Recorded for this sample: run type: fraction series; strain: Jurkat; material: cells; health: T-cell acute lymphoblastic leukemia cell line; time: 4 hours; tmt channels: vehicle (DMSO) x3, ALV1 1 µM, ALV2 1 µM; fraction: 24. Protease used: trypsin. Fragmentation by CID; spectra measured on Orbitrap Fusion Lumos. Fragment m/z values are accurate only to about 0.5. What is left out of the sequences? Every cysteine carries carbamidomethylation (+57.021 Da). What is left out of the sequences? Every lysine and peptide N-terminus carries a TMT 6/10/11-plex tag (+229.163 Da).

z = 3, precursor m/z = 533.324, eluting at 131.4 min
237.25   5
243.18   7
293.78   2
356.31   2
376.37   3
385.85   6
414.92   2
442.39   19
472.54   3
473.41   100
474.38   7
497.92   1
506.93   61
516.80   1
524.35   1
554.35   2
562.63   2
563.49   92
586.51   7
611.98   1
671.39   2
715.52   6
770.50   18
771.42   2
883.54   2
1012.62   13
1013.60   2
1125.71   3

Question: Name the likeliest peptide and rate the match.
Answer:
1. ADPTGVLELPK [0.99]

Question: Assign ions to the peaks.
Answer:
y2 2+	237.25
y3 2+	293.78
y1	376.37
b6 2+	385.85
b7 2+	442.39
y2	473.41
y2 iso1	474.38
b8 2+	506.93
b9 2+	563.49
y3	586.51
b5	671.39
y4	715.52
b6	770.50
b6 iso1	771.42
b7	883.54
b8	1012.62
b8 iso1	1013.60
b9	1125.71